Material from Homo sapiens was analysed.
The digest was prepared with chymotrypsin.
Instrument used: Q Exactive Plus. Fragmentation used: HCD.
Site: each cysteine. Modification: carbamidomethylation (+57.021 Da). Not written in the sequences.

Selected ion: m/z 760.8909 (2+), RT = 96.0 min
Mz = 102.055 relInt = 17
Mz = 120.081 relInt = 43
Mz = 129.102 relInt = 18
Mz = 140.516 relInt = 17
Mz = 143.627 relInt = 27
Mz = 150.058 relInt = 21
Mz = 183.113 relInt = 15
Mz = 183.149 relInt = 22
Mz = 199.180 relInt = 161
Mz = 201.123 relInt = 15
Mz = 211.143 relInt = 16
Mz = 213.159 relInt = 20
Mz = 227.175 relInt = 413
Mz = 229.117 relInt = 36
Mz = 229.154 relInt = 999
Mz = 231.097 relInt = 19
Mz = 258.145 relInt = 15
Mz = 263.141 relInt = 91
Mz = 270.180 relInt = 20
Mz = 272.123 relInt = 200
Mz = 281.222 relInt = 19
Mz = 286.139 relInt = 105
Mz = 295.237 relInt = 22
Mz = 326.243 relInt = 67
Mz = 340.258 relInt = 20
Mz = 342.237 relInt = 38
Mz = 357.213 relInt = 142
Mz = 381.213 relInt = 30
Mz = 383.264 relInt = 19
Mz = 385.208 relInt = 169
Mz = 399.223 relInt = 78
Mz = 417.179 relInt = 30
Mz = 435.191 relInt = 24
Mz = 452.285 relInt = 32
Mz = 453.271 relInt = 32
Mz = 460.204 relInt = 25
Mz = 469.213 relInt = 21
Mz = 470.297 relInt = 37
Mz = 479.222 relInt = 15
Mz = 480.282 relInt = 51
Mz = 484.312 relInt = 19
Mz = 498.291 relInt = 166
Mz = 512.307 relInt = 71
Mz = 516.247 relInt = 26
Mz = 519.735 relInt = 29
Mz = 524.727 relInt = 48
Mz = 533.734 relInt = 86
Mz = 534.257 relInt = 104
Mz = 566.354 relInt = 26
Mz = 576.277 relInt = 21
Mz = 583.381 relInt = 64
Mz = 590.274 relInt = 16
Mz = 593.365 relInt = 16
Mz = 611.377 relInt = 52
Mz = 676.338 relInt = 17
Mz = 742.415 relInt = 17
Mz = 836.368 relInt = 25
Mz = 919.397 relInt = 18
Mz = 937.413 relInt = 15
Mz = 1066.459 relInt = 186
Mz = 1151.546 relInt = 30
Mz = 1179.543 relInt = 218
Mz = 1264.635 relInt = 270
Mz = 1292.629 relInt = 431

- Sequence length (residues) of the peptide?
  13 residues in total.

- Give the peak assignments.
  y2 +PL 229.154
y3 +L 342.237
b6 676.338
b7 +C 836.368
b8 +T 937.413
b8^2 469.213
b9 +E 1066.459
b9^2 533.734
b10 +L 1179.543
b10^2 590.274
b11 +L 1292.629
y2-H2O 211.143
y5-H2O 566.354
b8-H2O^2 460.204
b9-H2O^2 524.727
a10 1151.546
a11 1264.635
internal-LL-CO 199.180
internal-LL 227.175
internal-TE 231.097
internal-ELLP 453.271
E immonium 102.055
F immonium 120.081

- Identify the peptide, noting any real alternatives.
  {"FGTRDVCTELLPL": "99%"}

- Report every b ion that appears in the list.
  b6, b7, b8, b9, b10 and b11.